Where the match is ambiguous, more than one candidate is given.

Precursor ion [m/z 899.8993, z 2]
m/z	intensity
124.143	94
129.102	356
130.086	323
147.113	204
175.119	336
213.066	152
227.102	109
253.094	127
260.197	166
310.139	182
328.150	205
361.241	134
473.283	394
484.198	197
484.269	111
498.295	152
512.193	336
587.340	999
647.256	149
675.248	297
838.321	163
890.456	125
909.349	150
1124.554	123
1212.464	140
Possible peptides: {"MGADHYYATSDPETLK": "99%"}
Mods: none; Formula: C78H115N19O28S; Theoretical neutral mass: 1797.7880 Da; Error: -2.2 ppm; Share of listed intensity explained: 76%; Backbone bonds with an ion: 8 of 15; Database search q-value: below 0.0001; Measured neutral mass: 1797.784 Da
Fragment matches:
124.143	94	?
129.102	356	y1-H2O
130.086	323	y1-NH3
147.113	204	y1
175.119	336	?
213.066	152	?
227.102	109	internal PE
253.094	127	internal DH
260.197	166	y2
310.139	182	internal PET-H2O
328.150	205	internal PET
361.241	134	y3
473.283	394	?
484.198	197	a5
484.269	111	?
498.295	152	?
512.193	336	b5
587.340	999	y5
647.256	149	?
675.248	297	b6
838.321	163	b7
890.456	125	y8
909.349	150	b8
1124.554	123	y10
1212.464	140	b11

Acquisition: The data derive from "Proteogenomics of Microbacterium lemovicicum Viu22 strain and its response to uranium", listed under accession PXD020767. The sample material stems from Microbacterium sp. LEw-1055. Cleavage enzyme: trypsin. The measurements were made on Q Exactive HF.